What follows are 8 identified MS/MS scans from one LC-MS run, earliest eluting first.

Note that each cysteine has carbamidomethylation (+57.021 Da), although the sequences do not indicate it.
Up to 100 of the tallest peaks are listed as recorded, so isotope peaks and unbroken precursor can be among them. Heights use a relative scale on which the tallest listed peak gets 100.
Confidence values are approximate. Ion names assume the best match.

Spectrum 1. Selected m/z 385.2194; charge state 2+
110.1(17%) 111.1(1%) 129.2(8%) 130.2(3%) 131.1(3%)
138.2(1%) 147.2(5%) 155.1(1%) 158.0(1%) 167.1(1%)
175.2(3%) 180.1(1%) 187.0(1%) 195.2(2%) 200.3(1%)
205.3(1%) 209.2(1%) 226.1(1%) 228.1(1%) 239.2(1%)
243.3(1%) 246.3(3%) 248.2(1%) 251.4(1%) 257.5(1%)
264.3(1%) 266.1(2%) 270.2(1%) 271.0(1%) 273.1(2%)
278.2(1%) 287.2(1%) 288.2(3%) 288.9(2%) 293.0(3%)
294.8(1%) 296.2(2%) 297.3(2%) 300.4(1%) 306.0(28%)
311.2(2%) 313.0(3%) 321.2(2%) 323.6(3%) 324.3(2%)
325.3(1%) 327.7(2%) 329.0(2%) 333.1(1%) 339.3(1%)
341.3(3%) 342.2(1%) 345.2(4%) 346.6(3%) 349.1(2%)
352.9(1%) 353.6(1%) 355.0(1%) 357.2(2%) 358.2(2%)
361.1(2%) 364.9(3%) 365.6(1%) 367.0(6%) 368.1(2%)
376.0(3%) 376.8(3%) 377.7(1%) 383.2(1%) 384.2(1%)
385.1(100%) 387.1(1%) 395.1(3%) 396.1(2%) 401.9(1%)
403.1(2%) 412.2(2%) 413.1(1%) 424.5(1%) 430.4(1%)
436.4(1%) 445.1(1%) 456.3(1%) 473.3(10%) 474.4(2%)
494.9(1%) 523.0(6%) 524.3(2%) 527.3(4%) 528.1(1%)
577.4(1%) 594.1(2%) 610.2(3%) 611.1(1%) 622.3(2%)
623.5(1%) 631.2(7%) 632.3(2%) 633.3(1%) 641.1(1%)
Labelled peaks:
175.2  y(1)+ +R
246.3  y(2)+ +A
430.4  y(4)+ +PS
527.3  y(5)+ +P
243.3  b(2)+ +KN
226.1  b(2)-NH3+
577.4  b(6)-H2O+
528.1  y(5)+ 13C
Candidates: {"KNPPSAR": 0.90}
Protein match: Microtubule-associated protein RP/EB family member 3 (Mapre3, Q6PER3)

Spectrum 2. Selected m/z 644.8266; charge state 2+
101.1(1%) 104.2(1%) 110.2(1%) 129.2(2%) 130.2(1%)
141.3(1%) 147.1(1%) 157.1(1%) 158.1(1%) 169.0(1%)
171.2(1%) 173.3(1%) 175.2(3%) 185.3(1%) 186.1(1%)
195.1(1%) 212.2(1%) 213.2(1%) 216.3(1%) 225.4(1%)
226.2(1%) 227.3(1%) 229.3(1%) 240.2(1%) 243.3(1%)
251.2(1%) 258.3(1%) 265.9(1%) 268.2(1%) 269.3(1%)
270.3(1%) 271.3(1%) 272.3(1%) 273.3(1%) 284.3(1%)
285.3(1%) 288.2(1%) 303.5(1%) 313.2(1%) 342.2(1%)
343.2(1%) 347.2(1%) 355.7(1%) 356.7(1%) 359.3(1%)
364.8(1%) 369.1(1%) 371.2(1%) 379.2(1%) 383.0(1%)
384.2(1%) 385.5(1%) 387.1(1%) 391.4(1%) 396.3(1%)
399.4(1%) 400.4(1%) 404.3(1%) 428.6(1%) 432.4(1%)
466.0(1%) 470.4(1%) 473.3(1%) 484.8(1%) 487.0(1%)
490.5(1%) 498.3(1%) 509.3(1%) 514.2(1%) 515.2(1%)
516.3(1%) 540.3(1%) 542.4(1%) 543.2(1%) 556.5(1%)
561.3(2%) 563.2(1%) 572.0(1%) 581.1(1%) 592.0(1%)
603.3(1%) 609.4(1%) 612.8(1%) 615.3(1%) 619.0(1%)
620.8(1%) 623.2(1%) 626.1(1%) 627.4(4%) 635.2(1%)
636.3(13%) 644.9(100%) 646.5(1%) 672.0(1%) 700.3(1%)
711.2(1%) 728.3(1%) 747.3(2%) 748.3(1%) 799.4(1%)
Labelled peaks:
175.2  y(1)+ +R
288.2  y(2)+ +L
359.3  y(3)+ +A
490.5  y(4)+ +M
561.3  y(5)+ +A
747.3  y(7)+ +GE
542.4  b(4)+
728.3  b(6)+ +GE
799.4  b(7)+ +A
268.2  b(2)-NH3+
396.3  b(3)-NH3+
101.1  a(1)+
636.3  parent-H2O++
104.2  imm(M)
748.3  y(7)+ 13C
Candidates: {"QRQEGEAMALR": 0.99}
Protein match: Rootletin (Crocc, Q8CJ40)

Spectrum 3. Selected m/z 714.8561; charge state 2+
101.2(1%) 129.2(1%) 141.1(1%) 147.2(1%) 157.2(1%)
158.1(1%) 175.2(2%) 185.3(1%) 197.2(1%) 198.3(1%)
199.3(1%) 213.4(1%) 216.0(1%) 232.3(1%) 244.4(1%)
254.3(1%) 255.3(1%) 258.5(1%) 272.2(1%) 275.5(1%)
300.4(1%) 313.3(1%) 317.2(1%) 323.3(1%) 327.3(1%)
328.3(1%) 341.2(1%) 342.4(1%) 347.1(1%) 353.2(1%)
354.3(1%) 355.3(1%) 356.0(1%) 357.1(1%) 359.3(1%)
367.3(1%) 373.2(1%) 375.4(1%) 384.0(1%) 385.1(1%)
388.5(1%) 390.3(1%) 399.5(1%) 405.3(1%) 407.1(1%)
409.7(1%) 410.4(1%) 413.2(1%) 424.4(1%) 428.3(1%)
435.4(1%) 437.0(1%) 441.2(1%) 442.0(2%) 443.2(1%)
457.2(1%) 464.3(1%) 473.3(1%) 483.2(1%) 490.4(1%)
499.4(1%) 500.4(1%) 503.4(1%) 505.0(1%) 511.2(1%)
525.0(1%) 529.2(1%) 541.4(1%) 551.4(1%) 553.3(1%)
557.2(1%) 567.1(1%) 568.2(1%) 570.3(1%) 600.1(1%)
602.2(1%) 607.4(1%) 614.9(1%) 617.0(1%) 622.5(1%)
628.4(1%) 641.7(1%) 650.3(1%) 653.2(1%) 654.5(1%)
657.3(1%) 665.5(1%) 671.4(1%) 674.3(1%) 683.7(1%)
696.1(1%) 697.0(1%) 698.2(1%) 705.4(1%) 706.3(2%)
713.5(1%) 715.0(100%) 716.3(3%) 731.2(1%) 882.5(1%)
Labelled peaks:
175.2  y(1)+ +R
375.4  y(3)+ +SL
490.4  y(4)+ +D
359.3  y(6)++ +VQ
317.2  b(2)+ +RC
511.2  b(4)+ +PP
607.4  b(6)-H2O+
129.2  a(1)+
483.2  a(4)+
706.3  parent-H2O++
Candidates: {"RCPPGGSVQDSLR": 0.98}
Protein match: Retinal guanylyl cyclase 1 (Gucy2e, P52785)

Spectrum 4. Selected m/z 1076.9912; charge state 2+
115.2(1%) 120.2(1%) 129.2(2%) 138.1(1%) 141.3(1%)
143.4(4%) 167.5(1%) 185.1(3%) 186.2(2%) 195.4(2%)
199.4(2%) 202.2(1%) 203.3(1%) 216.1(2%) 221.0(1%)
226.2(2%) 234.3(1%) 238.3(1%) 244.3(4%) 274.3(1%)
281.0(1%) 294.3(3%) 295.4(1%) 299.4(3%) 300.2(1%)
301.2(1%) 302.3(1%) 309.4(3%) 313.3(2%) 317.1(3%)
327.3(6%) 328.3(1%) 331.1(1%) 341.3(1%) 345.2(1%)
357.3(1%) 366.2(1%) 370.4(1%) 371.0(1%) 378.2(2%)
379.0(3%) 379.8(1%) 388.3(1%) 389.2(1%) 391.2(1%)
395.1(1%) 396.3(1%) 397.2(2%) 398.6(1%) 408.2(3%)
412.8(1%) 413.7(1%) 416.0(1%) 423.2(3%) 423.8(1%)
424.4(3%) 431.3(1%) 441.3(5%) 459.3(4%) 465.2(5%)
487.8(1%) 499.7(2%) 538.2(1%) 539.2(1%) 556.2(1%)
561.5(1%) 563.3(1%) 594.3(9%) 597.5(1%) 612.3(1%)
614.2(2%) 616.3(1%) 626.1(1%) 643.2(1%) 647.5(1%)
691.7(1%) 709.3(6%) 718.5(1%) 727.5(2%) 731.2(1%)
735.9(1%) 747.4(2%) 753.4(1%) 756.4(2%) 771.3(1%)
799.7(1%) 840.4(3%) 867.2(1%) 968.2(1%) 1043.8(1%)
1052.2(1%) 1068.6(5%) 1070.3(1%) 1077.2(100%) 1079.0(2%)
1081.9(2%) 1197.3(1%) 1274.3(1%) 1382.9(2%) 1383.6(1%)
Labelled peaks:
294.3  y(2)+ +FK
408.2  y(3)+ +N
465.2  y(4)+ +G
594.3  y(5)+ +E
709.3  y(6)+ +D
840.4  y(7)+ +M
799.7  y(14)++
143.4  b(2)+ +AA
244.3  b(3)+ +T
345.2  b(4)+ +T
459.3  b(5)+ +N
556.2  b(6)+ +P
643.2  b(7)+ +S
771.3  b(8)+ +Q
129.2  y(1)-H2O+
391.2  y(3)-NH3+
226.2  b(3)-H2O+
327.3  b(4)-H2O+
441.3  b(5)-H2O+
538.2  b(6)-H2O+
753.4  b(8)-H2O+
115.2  a(2)+
216.1  a(3)+
431.3  a(5)+
120.2  imm(F)
Candidates: {"AATTNPSQGEDLKMDEGNFK": 0.99}
Protein match: Neural cell adhesion molecule 1 (Ncam1, P13595)

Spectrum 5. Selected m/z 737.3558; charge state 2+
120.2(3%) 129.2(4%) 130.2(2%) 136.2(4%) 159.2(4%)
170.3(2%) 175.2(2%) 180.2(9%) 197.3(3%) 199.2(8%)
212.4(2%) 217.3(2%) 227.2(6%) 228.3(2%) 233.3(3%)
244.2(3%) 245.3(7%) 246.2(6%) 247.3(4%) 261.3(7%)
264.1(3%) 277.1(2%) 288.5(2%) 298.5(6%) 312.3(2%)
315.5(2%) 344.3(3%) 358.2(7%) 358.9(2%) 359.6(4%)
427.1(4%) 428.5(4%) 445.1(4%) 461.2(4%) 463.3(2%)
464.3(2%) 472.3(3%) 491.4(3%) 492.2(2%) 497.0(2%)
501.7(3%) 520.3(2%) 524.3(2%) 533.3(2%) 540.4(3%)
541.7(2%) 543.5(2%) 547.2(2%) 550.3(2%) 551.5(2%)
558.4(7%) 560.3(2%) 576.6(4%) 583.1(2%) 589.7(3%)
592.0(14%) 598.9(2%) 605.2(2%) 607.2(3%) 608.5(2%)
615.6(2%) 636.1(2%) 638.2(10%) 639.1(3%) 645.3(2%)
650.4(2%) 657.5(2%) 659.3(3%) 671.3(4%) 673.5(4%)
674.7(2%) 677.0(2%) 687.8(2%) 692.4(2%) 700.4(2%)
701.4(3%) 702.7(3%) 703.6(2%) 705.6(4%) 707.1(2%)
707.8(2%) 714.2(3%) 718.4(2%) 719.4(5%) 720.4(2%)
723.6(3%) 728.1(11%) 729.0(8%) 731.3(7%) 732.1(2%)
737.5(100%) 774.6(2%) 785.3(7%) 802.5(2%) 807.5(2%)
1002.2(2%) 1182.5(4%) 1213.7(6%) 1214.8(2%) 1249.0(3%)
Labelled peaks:
175.2  y(1)+ +R
638.2  y(5)+
785.3  y(6)+ +F
1213.7  y(10)+
261.3  b(2)+ +LM(ox)
463.3  b(4)+ +TT
533.3  y(4)-H2O+
344.3  b(3)-H2O+
558.4  b(5)-H2O+
233.3  a(2)+
728.1  parent-H2O++
120.2  imm(F)
639.1  y(5)+ 13C
1214.8  y(10)+ 13C
Candidates: {"LM(ox)TTILFSSECR": 0.99}
Protein match: Secretoglobin family 2B member 2 (Scgb2b2, Q6UGQ3)

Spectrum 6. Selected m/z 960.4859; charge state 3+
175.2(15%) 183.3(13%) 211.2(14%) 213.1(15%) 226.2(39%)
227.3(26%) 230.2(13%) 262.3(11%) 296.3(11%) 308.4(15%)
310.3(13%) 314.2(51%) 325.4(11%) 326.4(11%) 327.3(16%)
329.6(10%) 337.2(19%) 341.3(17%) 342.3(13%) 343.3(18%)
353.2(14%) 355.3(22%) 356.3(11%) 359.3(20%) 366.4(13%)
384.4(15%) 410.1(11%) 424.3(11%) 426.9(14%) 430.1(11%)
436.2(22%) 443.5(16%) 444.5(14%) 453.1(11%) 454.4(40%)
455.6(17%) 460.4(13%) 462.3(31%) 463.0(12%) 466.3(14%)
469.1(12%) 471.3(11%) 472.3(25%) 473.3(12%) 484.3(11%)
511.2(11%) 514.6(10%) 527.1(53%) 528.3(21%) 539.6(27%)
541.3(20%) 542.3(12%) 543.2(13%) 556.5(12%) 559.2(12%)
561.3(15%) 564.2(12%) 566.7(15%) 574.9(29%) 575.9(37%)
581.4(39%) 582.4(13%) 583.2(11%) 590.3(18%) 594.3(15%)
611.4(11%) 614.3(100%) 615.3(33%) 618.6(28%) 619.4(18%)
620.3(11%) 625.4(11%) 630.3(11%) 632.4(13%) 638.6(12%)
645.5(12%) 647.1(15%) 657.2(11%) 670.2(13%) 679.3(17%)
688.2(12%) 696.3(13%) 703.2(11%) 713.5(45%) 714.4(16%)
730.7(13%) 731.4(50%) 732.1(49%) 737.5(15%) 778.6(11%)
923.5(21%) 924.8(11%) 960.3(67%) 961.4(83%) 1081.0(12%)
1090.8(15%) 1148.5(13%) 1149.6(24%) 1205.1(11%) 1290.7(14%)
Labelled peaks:
175.2  y(1)+ +R
262.3  y(2)+ +S
359.3  y(3)+ +P
527.1  y(5)+ +PA
614.3  y(6)+ +S
713.5  y(7)+ +V
923.5  y(9)+ +PL
462.3  y(9)++
1148.5  y(11)+ +PQ
731.4  y(14)++ +PES
1205.1  y(24)++
472.3  b(5)+
1290.7  b(14)+
615.3  y(6)+ 13C
714.4  y(7)+ 13C
Candidates: {"GLTTVFSGSGQPASQPESPQPLVSPAPSR": 0.99}

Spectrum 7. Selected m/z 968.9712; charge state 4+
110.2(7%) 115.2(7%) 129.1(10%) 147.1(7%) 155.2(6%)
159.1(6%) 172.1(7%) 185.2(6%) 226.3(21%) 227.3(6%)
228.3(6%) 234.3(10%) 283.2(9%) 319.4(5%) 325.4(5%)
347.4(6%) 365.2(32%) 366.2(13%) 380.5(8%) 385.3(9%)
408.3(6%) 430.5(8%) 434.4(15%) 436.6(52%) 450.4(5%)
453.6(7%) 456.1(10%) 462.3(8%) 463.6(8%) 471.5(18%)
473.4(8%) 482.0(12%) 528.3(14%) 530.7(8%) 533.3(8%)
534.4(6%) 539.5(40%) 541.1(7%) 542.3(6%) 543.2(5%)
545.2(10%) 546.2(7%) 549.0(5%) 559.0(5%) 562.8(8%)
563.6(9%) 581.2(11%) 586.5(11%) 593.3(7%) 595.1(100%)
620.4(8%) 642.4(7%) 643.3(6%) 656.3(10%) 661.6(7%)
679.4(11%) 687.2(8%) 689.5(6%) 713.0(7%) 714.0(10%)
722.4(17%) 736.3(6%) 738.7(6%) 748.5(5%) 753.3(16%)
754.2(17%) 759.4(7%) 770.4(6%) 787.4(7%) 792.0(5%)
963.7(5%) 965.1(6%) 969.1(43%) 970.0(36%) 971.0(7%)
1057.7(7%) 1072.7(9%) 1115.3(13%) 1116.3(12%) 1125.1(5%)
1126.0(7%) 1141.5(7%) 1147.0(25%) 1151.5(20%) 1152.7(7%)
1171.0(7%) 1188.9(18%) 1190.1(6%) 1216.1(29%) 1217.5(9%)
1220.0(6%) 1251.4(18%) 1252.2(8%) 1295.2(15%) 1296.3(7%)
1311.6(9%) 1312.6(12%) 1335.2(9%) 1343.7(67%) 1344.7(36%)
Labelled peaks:
234.3  y(2)+ +SK
434.4  y(4)+ +SL
1057.7  y(10)+
1151.5  y(20)++
1216.1  y(21)++ +E
1251.4  y(22)++ +A
1147.0  y(31)+++
228.3  b(2)+ +VQ
365.2  b(3)+ +H
436.6  b(4)+ +A
380.5  b(7)++ +PPE
963.7  b(9)+ +M(ox)G
1188.9  b(11)+ +PQ
595.1  b(11)++
687.2  b(13)++ +PS
722.4  b(14)++ +A
533.3  y(5)+ or b(5)+
110.2  imm(H)
Candidates: {"VQHAPPEM(ox)GPQPSAEASWQFFM(ox)SDKPLNLSVSLSK": 0.99}
Protein match: S-arrestin (Sag, P20443)

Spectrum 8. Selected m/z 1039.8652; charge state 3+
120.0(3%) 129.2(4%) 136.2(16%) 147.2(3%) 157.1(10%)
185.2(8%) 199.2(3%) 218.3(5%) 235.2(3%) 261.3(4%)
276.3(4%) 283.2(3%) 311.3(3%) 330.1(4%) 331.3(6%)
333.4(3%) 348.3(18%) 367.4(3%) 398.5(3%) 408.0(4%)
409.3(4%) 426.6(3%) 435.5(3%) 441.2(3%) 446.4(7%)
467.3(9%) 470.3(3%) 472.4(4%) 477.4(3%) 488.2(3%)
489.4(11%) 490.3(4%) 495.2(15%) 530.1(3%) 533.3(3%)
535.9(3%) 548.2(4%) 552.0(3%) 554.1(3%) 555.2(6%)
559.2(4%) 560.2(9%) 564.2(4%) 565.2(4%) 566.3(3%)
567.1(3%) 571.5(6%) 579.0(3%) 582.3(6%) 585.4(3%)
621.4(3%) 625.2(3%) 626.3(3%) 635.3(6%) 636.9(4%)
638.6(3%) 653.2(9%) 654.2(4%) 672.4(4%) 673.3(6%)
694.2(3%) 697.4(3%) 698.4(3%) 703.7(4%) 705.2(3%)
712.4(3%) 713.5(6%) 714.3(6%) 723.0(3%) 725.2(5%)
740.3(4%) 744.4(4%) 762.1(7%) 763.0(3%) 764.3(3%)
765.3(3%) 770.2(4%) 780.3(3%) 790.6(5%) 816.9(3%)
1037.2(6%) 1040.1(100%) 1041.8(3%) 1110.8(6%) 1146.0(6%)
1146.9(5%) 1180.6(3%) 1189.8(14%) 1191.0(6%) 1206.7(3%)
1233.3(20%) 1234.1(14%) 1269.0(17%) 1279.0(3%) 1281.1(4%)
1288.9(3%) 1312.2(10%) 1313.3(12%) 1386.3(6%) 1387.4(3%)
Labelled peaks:
147.2  y(1)+ +K
218.3  y(2)+ +A
331.3  y(3)+ +L
446.4  y(4)+ +D
672.4  y(6)+ +II
1037.2  y(19)++
1110.8  y(20)++ +F
1189.8  y(22)++ +SA
1233.3  y(23)++ +S
1269.0  y(24)++ +A
1312.2  y(25)++ +S
185.2  b(2)+ +SP
348.3  b(3)+ +Y
495.2  b(4)+ +F
582.3  b(5)+ +S
653.2  b(6)+ +A
740.3  b(7)+ +S
129.2  y(1)-H2O+
330.1  b(3)-H2O+
770.2  b(15)-H2O++
157.1  a(2)+
120.0  imm(F)
136.2  imm(Y)
654.2  b(6)+ 13C
Candidates: {"SPYFSASSAFSPTILSSDKETIEIIDLAK": 0.99}
Protein match: Kinesin-like protein KIF21A (Kif21a, Q9QXL2)

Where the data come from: The analysed material came from Mus musculus. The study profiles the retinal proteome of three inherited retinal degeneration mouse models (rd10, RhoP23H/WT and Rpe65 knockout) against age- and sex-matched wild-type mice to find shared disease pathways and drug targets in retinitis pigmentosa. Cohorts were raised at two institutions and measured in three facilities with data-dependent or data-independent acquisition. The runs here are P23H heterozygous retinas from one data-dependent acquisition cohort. Recorded for this sample: material: retina; genotype: RhoP23H/WT heterozygous; health: retinitis pigmentosa model (autosomal dominant). Protease for the digest: trypsin. The fragmentation method was HCD, and the measurements were made on Orbitrap Fusion Lumos. Fragment masses are of low resolution, good to about 0.5 m/z.